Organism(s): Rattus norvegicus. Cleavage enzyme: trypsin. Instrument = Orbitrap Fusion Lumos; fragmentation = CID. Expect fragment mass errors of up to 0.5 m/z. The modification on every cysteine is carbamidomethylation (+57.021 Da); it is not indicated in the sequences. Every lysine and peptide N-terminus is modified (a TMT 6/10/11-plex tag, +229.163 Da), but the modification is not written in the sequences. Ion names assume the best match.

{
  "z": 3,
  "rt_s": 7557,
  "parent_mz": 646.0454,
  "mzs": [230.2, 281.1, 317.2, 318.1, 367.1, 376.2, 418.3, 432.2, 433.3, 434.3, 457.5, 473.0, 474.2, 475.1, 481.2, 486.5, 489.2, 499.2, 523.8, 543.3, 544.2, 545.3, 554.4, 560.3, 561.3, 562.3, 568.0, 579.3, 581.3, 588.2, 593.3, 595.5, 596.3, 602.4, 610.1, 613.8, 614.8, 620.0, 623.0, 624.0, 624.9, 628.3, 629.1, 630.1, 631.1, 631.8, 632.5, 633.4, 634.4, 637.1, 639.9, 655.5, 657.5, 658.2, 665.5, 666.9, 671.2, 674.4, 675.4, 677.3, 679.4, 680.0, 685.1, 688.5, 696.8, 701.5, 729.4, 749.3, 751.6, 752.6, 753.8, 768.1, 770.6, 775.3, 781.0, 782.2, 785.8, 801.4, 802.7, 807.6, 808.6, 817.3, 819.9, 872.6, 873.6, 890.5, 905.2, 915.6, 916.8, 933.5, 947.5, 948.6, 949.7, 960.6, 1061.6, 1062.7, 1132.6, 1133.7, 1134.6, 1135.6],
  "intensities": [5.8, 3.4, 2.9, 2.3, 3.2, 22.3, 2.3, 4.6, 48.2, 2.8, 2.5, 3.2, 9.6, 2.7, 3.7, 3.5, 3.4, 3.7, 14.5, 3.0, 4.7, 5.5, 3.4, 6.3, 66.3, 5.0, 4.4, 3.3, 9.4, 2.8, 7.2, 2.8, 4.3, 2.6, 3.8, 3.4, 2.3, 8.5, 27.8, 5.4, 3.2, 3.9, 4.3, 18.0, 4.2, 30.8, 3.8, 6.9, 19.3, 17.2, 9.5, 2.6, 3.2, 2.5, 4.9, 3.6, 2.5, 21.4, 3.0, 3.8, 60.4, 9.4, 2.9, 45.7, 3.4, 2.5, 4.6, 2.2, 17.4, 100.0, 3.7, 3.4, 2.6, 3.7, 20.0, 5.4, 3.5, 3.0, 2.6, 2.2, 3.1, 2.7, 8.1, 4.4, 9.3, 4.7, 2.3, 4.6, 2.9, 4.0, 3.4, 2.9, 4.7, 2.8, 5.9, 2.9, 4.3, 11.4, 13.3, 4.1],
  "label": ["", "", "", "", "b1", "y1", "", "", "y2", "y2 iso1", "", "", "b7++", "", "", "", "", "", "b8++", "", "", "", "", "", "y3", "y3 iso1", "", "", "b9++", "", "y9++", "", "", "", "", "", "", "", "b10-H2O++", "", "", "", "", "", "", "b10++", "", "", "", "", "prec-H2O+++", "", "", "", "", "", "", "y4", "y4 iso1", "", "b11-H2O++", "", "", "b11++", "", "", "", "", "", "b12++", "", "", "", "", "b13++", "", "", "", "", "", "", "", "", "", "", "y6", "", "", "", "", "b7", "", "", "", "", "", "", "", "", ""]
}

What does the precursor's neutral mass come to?
Multiplying (m/z − 1.00728) by 3 gives a neutral mass of 1935.114 Da.

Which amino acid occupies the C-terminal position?
The residue is lysine (K).

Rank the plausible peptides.
HPSSLPVVDTLQGK, almost certain

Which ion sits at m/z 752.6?
The ion observed at m/z 752.6 is b12++. It represents the first 12 residues (HPSSLPVVDTLQ), charge 2+.

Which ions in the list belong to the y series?
y1, y2, y3, y4, y6 and y9.